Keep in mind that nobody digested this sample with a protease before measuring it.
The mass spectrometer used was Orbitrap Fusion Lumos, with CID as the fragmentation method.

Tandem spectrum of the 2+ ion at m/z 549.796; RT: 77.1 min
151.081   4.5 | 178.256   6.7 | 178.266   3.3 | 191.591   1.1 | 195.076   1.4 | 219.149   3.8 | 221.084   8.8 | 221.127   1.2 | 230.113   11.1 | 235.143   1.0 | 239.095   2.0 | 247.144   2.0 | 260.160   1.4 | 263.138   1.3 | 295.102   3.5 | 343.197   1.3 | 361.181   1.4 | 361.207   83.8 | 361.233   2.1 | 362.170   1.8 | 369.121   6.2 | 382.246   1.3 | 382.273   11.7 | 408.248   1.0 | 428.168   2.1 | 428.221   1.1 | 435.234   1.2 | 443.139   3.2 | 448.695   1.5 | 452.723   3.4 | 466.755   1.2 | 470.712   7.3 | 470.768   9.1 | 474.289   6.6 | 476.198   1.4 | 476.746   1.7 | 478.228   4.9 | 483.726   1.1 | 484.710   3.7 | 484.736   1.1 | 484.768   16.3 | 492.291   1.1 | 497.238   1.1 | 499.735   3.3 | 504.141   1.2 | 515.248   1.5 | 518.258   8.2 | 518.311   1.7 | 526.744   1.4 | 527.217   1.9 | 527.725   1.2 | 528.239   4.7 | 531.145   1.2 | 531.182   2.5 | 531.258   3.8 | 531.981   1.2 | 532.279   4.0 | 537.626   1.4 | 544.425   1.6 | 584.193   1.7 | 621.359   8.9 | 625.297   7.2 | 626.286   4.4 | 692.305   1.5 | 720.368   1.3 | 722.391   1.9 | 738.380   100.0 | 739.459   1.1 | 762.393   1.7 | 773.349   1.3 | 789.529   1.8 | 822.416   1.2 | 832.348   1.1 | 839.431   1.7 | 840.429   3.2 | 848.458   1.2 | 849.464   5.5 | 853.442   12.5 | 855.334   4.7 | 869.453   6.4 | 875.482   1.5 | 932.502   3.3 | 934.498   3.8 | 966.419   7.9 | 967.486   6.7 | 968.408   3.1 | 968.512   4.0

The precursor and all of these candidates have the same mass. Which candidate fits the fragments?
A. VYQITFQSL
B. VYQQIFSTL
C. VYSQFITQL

C.

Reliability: high, 99%
Labelled peaks: 230.113 is int TQ, 235.143 is a2, 260.160 is y2, 263.138 is b2, 343.197 is y3-H2O, 361.207 is y3, 474.289 is y4, 478.228 is b4, 621.359 is y5, 625.297 is b5, 720.368 is b6-H2O, 738.380 is b6, 839.431 is b7, 967.486 is b8